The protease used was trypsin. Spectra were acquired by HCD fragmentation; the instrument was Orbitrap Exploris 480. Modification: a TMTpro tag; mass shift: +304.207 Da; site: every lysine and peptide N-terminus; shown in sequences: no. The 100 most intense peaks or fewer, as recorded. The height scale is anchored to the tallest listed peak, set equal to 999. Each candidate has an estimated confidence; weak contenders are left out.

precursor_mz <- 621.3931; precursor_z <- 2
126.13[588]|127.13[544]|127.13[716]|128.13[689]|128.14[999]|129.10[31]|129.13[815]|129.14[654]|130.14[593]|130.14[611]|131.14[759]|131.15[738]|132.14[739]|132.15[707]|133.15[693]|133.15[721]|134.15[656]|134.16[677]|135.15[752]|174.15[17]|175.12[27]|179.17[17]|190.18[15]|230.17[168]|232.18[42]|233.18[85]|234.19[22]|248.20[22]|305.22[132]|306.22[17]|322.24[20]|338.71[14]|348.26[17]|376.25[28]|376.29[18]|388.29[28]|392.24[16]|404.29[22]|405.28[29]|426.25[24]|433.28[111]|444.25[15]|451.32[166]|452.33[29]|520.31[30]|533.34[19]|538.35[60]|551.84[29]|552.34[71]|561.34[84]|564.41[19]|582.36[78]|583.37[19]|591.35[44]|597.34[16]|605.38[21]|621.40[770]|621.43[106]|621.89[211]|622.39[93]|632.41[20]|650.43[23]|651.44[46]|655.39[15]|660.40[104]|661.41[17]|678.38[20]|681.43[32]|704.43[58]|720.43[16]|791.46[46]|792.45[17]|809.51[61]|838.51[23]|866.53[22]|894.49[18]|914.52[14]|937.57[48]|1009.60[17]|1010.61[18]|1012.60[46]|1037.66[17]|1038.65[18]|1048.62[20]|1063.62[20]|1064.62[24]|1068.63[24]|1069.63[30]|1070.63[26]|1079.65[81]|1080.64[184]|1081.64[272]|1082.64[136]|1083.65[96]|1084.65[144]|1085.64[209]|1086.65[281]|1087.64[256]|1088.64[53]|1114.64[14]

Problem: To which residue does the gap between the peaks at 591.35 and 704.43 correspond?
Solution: The distance between the peaks is 113.08, which fits the residue mass of leucine or isoleucine (L/I), 113.08.

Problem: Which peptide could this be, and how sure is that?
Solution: AGSAISK, probability 99%

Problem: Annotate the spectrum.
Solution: 126.13 is reporter ion; 127.13 is reporter ion; 127.13 is reporter ion; 128.13 is reporter ion; 128.14 is reporter ion; 129.13 is reporter ion; 129.14 is reporter ion; 130.14 is reporter ion; 130.14 is reporter ion; 131.14 is reporter ion; 131.15 is reporter ion; 132.14 is reporter ion; 132.15 is reporter ion; 133.15 is reporter ion; 133.15 is reporter ion; 134.15 is reporter ion; 134.16 is reporter ion; 135.15 is reporter ion; 305.22 is cleaved tag; 306.22 is cleaved tag 13C; 348.26 is a1; 376.25 is b1; 405.28 is a2; 433.28 is b2; 451.32 is y1; 452.33 is y1 13C; 520.31 is b3; 538.35 is y2; 591.35 is b4; 651.44 is y3; 704.43 is b5; 791.46 is b6; 809.51 is y5; 866.53 is y6

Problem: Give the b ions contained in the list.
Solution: b1, b2, b3, b4, b5 and b6.